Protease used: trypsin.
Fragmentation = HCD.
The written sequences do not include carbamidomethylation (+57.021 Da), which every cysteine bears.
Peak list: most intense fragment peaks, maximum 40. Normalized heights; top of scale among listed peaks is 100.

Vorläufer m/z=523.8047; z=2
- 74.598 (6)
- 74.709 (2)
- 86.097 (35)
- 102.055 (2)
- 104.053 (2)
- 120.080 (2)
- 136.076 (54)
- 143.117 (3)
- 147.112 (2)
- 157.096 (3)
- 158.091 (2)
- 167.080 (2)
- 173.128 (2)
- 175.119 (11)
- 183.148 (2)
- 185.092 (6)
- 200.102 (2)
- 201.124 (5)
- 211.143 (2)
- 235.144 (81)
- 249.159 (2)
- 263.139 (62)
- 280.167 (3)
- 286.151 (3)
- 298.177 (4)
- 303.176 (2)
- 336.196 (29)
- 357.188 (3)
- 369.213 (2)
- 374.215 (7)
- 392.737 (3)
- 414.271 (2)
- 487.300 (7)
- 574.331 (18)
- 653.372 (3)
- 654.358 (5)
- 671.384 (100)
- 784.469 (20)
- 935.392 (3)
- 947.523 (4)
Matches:
1) VYLPSIAQR - 0.99
Mods: none; Molecular formula: C48H79N13O13; Precursor error: +2.7 ppm; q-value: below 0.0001
Matched peaks:
ion	m/z
imm. L/I	86.097
imm. Y	136.076
internal-PS-CO	157.096
y(1)-NH3+	158.091
internal-PS-H2O	167.080
internal-SI-CO	173.128
y(1)+	175.119
internal-LP-CO	183.148
internal-PS	185.092
internal-AQ	200.102
internal-SI	201.124
internal-LP	211.143
a(2)+	235.144
b(2)+	263.139
internal-LPS-H2O	280.167
y(2)-NH3+	286.151
internal-LPS	298.177
y(2)+	303.176
y(6)++	336.196
y(3)-NH3+	357.188
internal-PSIA	369.213
y(3)+	374.215
y(7)++	392.737
y(4)+	487.300
y(5)+	574.331
y(6)-H2O+	653.372
y(6)-NH3+	654.358
y(6)+	671.384
y(7)+	784.469
y(8)+	947.523